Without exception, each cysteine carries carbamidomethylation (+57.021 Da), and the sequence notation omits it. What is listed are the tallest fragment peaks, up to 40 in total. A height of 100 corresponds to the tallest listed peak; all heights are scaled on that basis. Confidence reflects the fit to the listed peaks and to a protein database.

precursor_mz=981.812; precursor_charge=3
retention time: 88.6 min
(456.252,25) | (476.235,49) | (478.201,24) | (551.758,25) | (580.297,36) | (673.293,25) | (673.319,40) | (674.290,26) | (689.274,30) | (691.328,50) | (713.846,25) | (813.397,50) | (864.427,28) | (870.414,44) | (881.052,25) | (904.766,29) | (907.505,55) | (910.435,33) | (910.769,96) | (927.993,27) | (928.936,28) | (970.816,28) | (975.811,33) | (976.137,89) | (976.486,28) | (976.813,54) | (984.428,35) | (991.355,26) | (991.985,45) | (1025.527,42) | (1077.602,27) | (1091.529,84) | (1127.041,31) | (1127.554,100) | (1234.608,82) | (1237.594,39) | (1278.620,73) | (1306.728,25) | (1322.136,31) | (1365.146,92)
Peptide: unassigned

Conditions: Sample species: Adineta vaga. Sample conditions: material: whole animal soluble protein extract. The digestion used trypsin. Source instrument: timsTOF Pro.